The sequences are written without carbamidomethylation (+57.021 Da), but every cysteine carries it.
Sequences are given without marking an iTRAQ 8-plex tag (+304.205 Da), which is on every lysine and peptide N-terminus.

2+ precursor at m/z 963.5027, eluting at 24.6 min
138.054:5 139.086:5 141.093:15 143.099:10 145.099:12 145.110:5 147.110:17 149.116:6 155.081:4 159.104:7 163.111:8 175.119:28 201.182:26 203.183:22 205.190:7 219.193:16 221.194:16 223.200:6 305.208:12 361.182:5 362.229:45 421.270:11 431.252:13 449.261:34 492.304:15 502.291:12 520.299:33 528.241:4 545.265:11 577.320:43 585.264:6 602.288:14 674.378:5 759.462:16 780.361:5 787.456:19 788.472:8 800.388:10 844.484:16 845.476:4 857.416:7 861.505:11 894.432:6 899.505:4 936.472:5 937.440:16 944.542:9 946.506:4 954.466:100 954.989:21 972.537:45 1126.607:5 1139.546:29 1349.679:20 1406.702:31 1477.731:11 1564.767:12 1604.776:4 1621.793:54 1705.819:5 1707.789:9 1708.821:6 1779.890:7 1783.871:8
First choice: GSAGPIGQPGPTGPSGER (prob. 99%)
Mods: only the fixed ones; Molecular formula: C74[13C]7H132N25[15N]O28; Error: -0.1 ppm; Explained intensity: 66%; Neutral mass: 1924.991 Da; Residues the ladder does not order: P11-T12, P14-S15, G16-E17
Matched peaks: 155.081 is int(GP), 175.119 is y1, 361.182 is y3, 362.229 is b1, 421.270 is a2, 431.252 is b2-H2O, 449.261 is b2, 492.304 is a3, 502.291 is b3-H2O, 520.299 is b3, 528.241 is y5-NH3, 545.265 is y5, 577.320 is b4, 585.264 is y6-NH3, 602.288 is y6, 674.378 is b5, 759.462 is a6, 787.456 is b6, 800.388 is y8, 844.484 is b7, 857.416 is y9, 937.440 is y10-NH3, 944.542 is a8, 954.466 is y10, 954.989 is precursor-NH3++, 972.537 is b8, 1126.607 is b10, 1139.546 is y12, 1349.679 is y14, 1406.702 is y15, 1477.731 is y16, 1564.767 is y17

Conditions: Sample from Penaeus vannamei. Shrimp (Penaeus vannamei) were injected with dsRNA against interferon regulatory factor (PvIRF) or control EGFP dsRNA, then infected with white spot syndrome virus 12 h later. Hepatopancreas was collected 12 h after infection, pooled into three subgroups per group, and profiled by iTRAQ quantitative proteomics. Sample details: material: hepatopancreas; treatment: white spot syndrome virus infection; time: 12 h post infection. The peptides come from proteins digested with trypsin. Instrument of acquisition: Q Exactive HF.